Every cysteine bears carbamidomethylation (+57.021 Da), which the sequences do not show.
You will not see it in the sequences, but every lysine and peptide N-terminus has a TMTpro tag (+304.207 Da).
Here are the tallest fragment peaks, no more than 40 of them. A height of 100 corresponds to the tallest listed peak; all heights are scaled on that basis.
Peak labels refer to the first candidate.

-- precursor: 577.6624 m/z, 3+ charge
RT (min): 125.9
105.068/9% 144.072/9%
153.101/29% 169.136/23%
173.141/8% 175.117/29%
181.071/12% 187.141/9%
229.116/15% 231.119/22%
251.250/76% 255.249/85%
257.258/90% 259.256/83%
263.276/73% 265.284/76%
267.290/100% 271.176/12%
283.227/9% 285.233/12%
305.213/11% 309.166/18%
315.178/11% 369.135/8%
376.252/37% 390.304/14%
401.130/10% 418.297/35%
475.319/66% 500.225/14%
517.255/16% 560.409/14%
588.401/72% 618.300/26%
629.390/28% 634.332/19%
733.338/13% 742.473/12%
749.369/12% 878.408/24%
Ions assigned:
175.117,y1
305.213,intact tag
376.252,b1
475.319,b2
500.225,y4-NH3
517.255,y4
560.409,a3
588.401,b3
618.300,y5
733.338,y6
Hits: {"AVLPVTLDTPMNR": "secure, 99%"}
Calculated mass: 1729.9721 Da
Bond coverage: 7 of 12
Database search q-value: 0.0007
Species: Cricetulus griseus
Termini: one end was not made by the enzyme
Order not shown by the fragments: P4-L7, P10-N12

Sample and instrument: The specimen is from Cricetulus griseus. Sample conditions: run type: fraction series; strain: CHO-K1 GS; material: cells; extract: tryptic peptides, high pH reversed-phase fraction; fraction: fraction 3. The proteins were cleaved with trypsin. Spectrometer: timsTOF Pro.